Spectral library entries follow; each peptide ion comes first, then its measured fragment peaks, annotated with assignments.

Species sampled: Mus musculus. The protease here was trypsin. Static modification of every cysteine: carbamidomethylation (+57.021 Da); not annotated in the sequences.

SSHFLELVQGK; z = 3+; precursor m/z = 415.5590
-----
[143.118,100]
[659.415,60]
[560.347,44]
[251.150,31]
[171.113,27]
[559.345,21]
[315.165,18] "y3-NH3"
[120.081,17] "imm. F"
[431.260,17] "y4"
[129.102,16] "y1-H2O"
[658.412,16]
[204.134,15] "y2"
[300.155,14]
[147.113,14] "y1"
[314.181,13] "y3-H2O"
[272.647,13]
[260.197,13]
[459.198,13] "b4"
[110.071,12] "imm. H"
[286.139,12]
[312.130,12] "b3"
[332.192,12] "y3"
[701.321,12] "b6"
[102.055,10] "imm. E"
[544.352,10]
[399.224,10]
[572.282,9] "b5"
[398.219,8] "int. HFL"
[185.165,7]
[130.086,7] "y1-NH3"
[234.123,7]
[166.061,7]
[187.071,5]
[595.366,5]
[223.155,5]
[298.139,5]
[175.119,5]
[496.301,5]
[372.230,4]
[225.098,4]
-----
Posterior probability: 0.99

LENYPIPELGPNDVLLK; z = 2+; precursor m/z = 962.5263
-----
[1194.671,100] "y11"
[357.176,80] "b3"
[1404.809,49] "y13"
[243.134,35] "b2"
[250.118,28] "int. NY-CO"
[855.496,26] "y8"
[492.244,25] "a4"
[1055.467,23]
[183.149,21] "int. PI-CO"
[120.081,20]
[136.076,19] "imm. Y"
[597.840,19] "y11++"
[228.134,18]
[968.577,16] "y9"
[520.241,16] "b4"
[129.102,15] "y1-H2O"
[428.214,13]
[723.333,13]
[147.113,13] "y1"
[211.144,13] "int. PI"
[509.202,12]
[227.103,11] "int. PE"
[245.095,11]
[617.291,11] "b5"
[340.186,11] "int. IPE"
[233.165,11]
[278.114,11] "int. NY"
[215.139,11] "a2"
[200.139,10]
[244.093,10] "int. EN"
[390.198,10]
[798.471,9] "y7"
[1048.561,9]
[475.216,9]
[1398.626,9]
[375.165,9] "int. NYP"
[935.482,8]
[110.071,8]
[101.071,8]
[244.165,8]
-----
Posterior probability: 0.99

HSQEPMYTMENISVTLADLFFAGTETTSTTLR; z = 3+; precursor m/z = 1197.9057
-----
[1066.537,100] "y10"
[1137.571,48] "y11"
[1284.644,47] "y12"
[1431.707,28] "y13"
[731.308,28] "b12++"
[779.425,26] "y7"
[482.198,24] "b4"
[1009.516,22] "y9"
[873.350,22] "b7"
[1462.610,20] "b12 13C"
[577.328,17] "y5"
[908.466,17] "y8"
[1461.619,17] "b12"
[401.200,16] "int. TLAD"
[875.380,16]
[138.055,15]
[175.119,15] "y1"
[678.377,15] "y6"
[204.086,14]
[1234.483,14] "b10"
[1349.536,14] "b11 13C"
[710.292,13] "b6"
[974.406,12] "b8"
[865.873,12] "b15-H2O++"
[1048.521,12] "y10-H2O"
[1348.536,11] "b11"
[490.299,11] "y4"
[766.321,11] "b13-NH3++"
[389.250,11] "y3"
[874.887,11] "b15++"
[215.139,11] "int. TL"
[1105.443,10] "b9"
[775.330,10]
[1731.837,10]
[922.917,10] "b16-NH3++"
[815.852,9] "b14-NH3++"
[857.369,9]
[675.266,9]
[765.814,9] "b13-H2O++"
[1659.813,9] "y15"
-----
Posterior probability: 0.99

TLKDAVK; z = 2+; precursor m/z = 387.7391
-----
[129.102,100] "y1-H2O"
[187.144,75] "a2"
[110.072,51]
[560.341,51] "y5"
[558.335,43]
[147.113,39] "y1"
[175.119,33]
[130.086,30] "y1-NH3"
[434.236,24]
[136.076,24]
[530.268,21]
[547.316,19]
[155.081,18]
[101.071,18]
[487.299,15]
[159.077,14]
[251.150,14]
[432.249,13] "y4"
[370.199,13]
[414.236,13] "y4-H2O"
[618.354,11]
[563.331,10]
[675.380,10]
[317.218,10] "y3"
[529.300,10] "b5"
[157.134,10]
[218.060,10]
[230.113,9]
[115.087,9]
[396.224,8]
[143.118,8]
[215.138,8] "b2"
[197.128,8] "b2-H2O"
[127.087,7]
[102.055,6]
[198.086,6]
[244.129,6]
[356.210,6]
[242.149,6]
[473.246,6]
-----
Posterior probability: 0.99

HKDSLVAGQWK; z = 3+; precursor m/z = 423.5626
-----
[589.309,100] "y5"
[277.158,79]
[326.692,77]
[129.102,65] "y1-H2O"
[110.072,51] "imm. H"
[147.113,50] "y1"
[518.272,46] "y4"
[635.318,43]
[333.192,40] "y2"
[185.165,38]
[175.119,31]
[268.153,29]
[304.182,26]
[136.076,25]
[257.124,25] "int. AGQ"
[581.304,22] "b5"
[159.091,22] "imm. W"
[688.378,22] "y6"
[147.044,22]
[130.086,21] "y1-NH3"
[101.071,20] "imm. Q"
[120.081,19]
[317.688,18]
[197.128,17]
[249.159,16]
[604.337,16]
[563.295,15] "b5-H2O"
[345.224,14]
[545.345,14]
[282.150,13] "b5-H2O++"
[603.328,13]
[215.139,13]
[734.387,13] "b7-NH3"
[310.177,12]
[102.055,12]
[225.126,11]
[143.118,11]
[362.208,11]
[318.183,10]
[390.208,10]
-----
Posterior probability: 0.99